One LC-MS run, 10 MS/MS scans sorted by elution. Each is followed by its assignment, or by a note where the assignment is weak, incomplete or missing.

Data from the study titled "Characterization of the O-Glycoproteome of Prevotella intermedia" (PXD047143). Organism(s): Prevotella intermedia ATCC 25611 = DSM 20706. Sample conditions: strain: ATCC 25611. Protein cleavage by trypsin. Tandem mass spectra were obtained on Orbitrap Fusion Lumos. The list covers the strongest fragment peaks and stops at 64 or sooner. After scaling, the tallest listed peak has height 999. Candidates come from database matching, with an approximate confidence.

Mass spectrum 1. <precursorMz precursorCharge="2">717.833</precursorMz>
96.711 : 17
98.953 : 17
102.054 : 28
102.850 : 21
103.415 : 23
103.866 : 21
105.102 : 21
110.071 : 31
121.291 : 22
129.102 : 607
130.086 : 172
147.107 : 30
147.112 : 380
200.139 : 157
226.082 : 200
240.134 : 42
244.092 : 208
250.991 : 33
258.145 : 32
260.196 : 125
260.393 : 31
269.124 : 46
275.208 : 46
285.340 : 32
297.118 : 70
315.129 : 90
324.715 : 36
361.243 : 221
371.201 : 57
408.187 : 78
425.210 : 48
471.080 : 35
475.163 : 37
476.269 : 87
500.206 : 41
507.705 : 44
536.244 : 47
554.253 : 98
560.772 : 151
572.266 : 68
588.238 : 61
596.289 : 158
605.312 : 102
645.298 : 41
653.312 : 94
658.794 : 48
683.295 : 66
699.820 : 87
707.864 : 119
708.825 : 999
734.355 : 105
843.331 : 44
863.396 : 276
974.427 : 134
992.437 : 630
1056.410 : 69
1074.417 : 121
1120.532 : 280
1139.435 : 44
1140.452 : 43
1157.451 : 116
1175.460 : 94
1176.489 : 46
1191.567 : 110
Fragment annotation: 102.054 is E immonium; 129.102 is y1-18; 130.086 is y1-17; 147.112 is y1; 240.134 is internal-EK-18; 258.145 is internal-EK; 260.196 is y2; 297.118 is b3-18; 315.129 is b3; 425.210 is b4-18; 475.163 is internal-EETD; 554.253 is b5-18; 560.772 is y9(2+); 572.266 is b5; 588.238 is b10(2+); 683.295 is b6-18; 708.825 is parent-18(2+); 734.355 is y6; 863.396 is y7; 974.427 is y8-18; 992.437 is y8; 1120.532 is y9; 1157.451 is b10-18; 1175.460 is b10
Best candidate: NAEKEETDEEIK
Estimated probability: 75%
Observed mass: 1433.651 Da

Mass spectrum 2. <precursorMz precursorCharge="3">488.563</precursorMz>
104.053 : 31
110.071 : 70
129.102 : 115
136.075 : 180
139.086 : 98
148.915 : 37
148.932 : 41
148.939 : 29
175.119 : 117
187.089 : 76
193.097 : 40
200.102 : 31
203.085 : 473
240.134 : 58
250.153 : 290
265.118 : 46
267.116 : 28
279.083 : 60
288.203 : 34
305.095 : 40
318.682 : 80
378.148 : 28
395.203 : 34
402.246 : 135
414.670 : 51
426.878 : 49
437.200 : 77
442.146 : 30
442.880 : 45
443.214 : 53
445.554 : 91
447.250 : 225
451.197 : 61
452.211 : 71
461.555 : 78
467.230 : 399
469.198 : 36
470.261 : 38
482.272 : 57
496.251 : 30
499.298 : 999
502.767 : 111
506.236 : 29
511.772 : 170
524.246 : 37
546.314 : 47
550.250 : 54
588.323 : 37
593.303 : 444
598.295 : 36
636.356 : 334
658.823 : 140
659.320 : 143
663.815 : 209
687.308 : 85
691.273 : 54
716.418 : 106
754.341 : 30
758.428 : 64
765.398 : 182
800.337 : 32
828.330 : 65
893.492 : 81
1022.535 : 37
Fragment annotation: 104.053 is M immonium; 110.071 is H immonium; 136.075 is Y immonium; 175.119 is y1; 250.153 is y4(2+); 279.083 is b2; 288.203 is y2; 318.682 is y5(2+); 378.148 is b3-64; 395.203 is internal-KEH; 402.246 is y3; 414.670 is b6(2+); 442.146 is b3; 447.250 is y7(2+); 467.230 is parent-64(3+); 482.272 is y4-17; 499.298 is y4; 502.767 is y8-18(2+); 511.772 is y8(2+); 524.246 is internal-EKEH; 550.250 is internal-YEKE; 593.303 is y9(2+); 636.356 is y5; 658.823 is y10(2+); 659.320 is y10(2+) iso1; 765.398 is y6; 828.330 is b6; 893.492 is y7; 1022.535 is y8
Best candidate: M(ox)MYEKEHPNIR
Estimated probability: 98%
Formula: C62H98N18O19S2; Observed mass: 1462.667 Da

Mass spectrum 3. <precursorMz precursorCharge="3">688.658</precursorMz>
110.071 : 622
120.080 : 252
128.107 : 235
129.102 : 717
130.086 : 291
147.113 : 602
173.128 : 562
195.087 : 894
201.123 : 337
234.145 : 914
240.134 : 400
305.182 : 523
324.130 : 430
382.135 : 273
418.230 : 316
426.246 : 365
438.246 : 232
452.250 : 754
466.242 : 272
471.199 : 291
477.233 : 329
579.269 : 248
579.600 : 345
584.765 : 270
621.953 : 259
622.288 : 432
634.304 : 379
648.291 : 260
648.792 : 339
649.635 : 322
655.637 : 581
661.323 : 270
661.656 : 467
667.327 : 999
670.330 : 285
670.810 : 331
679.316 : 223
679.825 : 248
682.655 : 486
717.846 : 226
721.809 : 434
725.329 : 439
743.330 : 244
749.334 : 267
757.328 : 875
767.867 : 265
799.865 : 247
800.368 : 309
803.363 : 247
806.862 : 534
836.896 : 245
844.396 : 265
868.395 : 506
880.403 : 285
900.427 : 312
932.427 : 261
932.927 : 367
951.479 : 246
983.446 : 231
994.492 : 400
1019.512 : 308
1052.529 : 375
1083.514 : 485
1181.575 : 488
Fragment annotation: 110.071 is H immonium; 120.080 is F immonium; 129.102 is y1-18; 130.086 is y1-17; 147.113 is y1; 173.128 is a2; 195.087 is internal-GH; 201.123 is b2; 234.145 is y2; 240.134 is b3-18; 305.182 is y3; 324.130 is internal-HGE; 438.246 is a5; 452.250 is y4; 466.242 is b5; 621.953 is y18(3+); 622.288 is y18(3+) iso1; 648.291 is b13(2+); 648.792 is b13(2+) iso1; 655.637 is y19(3+); 667.327 is parent-64(3+); 682.655 is parent-18(3+); 721.809 is b14(2+); 757.328 is b15(2+); 767.867 is y15-64(2+); 799.865 is y15(2+); 800.368 is y15(2+) iso1; 806.862 is b16(2+); 844.396 is b9; 868.395 is y16(2+); 880.403 is b17(2+); 900.427 is y18-64(2+); 932.427 is y18(2+); 932.927 is y18(2+) iso1; 1019.512 is y10-64; 1083.514 is y10
Best candidate: VTGAHTYGGHGEQM(ox)AVFASK
Estimated probability: 99%
Formula: C89H134N26O29S; Observed mass: 2062.952 Da

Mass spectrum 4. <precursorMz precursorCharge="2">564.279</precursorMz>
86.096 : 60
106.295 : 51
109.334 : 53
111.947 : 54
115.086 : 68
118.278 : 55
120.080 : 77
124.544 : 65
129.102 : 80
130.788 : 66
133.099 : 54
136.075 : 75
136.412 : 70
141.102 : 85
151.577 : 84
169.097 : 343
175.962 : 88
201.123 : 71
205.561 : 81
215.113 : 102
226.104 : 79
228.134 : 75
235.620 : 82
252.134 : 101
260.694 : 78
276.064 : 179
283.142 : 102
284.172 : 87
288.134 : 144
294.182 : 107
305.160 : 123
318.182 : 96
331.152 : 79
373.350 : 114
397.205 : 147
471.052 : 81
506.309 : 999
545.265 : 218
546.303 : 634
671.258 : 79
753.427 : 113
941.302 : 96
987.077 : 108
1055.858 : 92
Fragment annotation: 86.096 is L/I immonium; 129.102 is y1-18; 276.064 is b2; 284.172 is y2; 753.427 is y6
Best candidate: DC(cam)VILNEHK
Estimated probability: 90%
Formula: C47H78N14O16S; Observed mass: 1126.543 Da

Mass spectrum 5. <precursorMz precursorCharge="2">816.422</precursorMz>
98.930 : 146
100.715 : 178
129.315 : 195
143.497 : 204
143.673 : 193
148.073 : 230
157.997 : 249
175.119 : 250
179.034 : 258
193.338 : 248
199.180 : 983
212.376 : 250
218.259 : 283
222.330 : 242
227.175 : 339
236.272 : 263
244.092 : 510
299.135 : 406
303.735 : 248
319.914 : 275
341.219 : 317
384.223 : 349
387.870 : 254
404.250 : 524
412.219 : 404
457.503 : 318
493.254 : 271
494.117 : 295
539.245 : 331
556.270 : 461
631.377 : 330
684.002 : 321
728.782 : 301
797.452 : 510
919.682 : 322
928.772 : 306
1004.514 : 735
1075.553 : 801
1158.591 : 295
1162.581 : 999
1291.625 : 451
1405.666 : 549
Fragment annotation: 199.180 is a2; 227.175 is b2; 341.219 is b3; 1004.514 is y8; 1075.553 is y9; 1162.581 is y10; 1291.625 is y11; 1405.666 is y12
Best candidate: ILNESASDNINWKK
Estimated probability: 90%
Formula: C71H114N20O24; Observed mass: 1630.829 Da

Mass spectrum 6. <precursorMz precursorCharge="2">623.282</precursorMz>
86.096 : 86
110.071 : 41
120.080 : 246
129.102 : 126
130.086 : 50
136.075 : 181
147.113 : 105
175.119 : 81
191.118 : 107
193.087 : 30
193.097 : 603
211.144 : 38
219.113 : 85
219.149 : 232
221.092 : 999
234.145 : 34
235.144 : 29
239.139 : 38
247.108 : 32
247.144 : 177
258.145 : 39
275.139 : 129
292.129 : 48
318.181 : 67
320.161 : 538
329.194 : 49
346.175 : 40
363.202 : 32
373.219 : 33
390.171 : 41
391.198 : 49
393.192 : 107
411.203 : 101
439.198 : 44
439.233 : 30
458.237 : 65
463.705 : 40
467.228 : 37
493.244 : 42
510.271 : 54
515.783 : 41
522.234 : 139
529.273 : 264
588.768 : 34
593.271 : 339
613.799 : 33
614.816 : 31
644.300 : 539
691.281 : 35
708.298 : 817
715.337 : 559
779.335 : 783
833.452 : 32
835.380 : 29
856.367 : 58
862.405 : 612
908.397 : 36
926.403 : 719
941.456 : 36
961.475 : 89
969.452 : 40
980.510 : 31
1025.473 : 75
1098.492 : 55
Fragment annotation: 120.080 is F immonium; 136.075 is Y immonium; 175.119 is y1; 191.118 is internal-FA-28; 193.097 is a2; 219.113 is internal-FA; 219.149 is internal-VF-28; 221.092 is b2; 247.144 is internal-VF; 318.181 is internal-VFA; 320.161 is b3; 329.194 is y3-64; 390.171 is y7(2+); 393.192 is y3; 439.233 is a4; 458.237 is y4-64; 463.705 is y8(2+); 467.228 is b4; 522.234 is y4; 529.273 is y5-64; 593.271 is y5; 644.300 is y6-64; 708.298 is y6; 715.337 is y7-64; 779.335 is y7; 862.405 is y8-64; 908.397 is y8-18; 926.403 is y8; 961.475 is y9-64; 1025.473 is y9
Best candidate: GYVFADAEAM(ox)R
Estimated probability: 99%
Formula: C54H80N14O18S; Observed mass: 1244.549 Da

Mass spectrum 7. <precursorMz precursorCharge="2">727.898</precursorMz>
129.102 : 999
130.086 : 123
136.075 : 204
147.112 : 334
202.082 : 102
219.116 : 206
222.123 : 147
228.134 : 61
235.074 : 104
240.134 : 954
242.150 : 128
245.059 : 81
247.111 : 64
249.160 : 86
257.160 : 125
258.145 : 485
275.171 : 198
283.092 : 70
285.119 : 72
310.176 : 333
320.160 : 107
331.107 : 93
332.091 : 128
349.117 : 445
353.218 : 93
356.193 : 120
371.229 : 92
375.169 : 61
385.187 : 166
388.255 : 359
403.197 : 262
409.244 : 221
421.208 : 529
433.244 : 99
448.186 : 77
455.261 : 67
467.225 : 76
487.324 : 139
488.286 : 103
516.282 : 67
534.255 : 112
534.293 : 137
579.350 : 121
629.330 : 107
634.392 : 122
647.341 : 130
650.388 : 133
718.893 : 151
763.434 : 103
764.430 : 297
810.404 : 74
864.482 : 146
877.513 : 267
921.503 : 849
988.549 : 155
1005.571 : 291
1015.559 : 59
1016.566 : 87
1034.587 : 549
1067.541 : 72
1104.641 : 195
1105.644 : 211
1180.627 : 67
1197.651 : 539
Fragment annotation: 129.102 is y1-18; 130.086 is y1-17; 136.075 is Y immonium; 147.112 is y1; 240.134 is b2-18; 242.150 is internal-LQ; 257.160 is y2-18; 258.145 is b2; 275.171 is y2; 371.229 is y3-17; 388.255 is y3; 403.197 is b3-18; 421.208 is b3; 487.324 is y4; 488.286 is internal-FVLQ; 516.282 is b4-18; 534.293 is b4; 634.392 is y5; 718.893 is parent-18(2+); 763.434 is y6; 864.482 is y7; 921.503 is y8; 1034.587 is y9; 1067.541 is b9; 1180.627 is b10; 1197.651 is y10
Best candidate: EKYLGTEFVLQK
Estimated probability: 99%
Formula: C68H107N15O20; Observed mass: 1453.781 Da

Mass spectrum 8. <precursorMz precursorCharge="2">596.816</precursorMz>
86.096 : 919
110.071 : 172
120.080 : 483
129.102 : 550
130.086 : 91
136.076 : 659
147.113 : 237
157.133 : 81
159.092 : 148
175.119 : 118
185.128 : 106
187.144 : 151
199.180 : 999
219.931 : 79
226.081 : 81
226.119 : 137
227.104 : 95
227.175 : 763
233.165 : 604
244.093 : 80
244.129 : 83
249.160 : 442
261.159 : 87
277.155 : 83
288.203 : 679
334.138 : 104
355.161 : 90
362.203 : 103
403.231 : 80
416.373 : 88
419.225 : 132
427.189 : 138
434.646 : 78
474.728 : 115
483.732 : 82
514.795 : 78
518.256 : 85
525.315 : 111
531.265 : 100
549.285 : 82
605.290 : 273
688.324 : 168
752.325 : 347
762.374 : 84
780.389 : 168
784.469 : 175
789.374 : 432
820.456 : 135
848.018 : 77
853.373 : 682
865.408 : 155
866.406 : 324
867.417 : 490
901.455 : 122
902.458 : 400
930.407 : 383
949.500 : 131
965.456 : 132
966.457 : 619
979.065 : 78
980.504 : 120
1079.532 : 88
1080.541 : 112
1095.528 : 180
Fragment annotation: 86.096 is L/I immonium; 175.119 is y1; 199.180 is a2; 227.175 is b2; 288.203 is y2; 403.231 is y3; 427.189 is y7(2+); 474.728 is y8-18(2+); 483.732 is y8(2+); 518.256 is y4; 531.265 is y9-18(2+); 605.290 is y5; 688.324 is y6-64; 752.325 is y6; 789.374 is y7-64; 853.373 is y7; 902.458 is y8-64; 966.457 is y8; 1079.532 is y9; 1080.541 is y9 iso1
Best candidate: LLLTM(ox)SDDIR
Estimated probability: 99%
Formula: C50H89N13O18S; Observed mass: 1191.617 Da
Likely also present: VDLSSENVGFK (2+, m/z 597.80): 147.113 is y1; 780.389 is y7; 867.417 is y8; 980.504 is y9; 1095.528 is y10

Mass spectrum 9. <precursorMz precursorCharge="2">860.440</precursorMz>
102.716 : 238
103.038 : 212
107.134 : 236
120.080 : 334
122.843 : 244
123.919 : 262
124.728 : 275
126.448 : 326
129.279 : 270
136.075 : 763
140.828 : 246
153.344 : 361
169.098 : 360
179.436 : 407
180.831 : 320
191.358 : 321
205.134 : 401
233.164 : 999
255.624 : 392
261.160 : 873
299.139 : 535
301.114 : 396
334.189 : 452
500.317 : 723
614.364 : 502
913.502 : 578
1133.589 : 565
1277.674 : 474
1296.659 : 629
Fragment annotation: 120.080 is F immonium; 136.075 is Y immonium; 169.098 is internal-PA; 233.164 is a2; 261.160 is b2; 500.317 is y5; 614.364 is y6; 913.502 is y9; 1133.589 is y11; 1296.659 is y12
Best candidate: FLYYGYALDNPAGKK
Estimated probability: 90%
Formula: C83H118N18O22; Observed mass: 1718.865 Da

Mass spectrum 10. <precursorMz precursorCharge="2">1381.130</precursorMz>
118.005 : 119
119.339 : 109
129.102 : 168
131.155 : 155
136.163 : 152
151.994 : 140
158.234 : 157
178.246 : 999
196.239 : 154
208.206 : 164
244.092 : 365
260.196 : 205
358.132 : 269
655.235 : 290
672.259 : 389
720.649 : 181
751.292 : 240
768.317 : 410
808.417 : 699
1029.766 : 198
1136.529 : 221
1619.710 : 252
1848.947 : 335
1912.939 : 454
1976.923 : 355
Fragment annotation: 129.102 is y1-18; 244.092 is b2; 260.196 is y2; 358.132 is b3; 655.235 is b6-17; 672.259 is b6; 768.317 is b7-17; 1912.939 is y17-64; 1976.923 is y17
Best candidate: NENEGQLPLSNDM(ox)M(ox)LNEQANNILK
Estimated probability: 60%
Observed mass: 2760.245 Da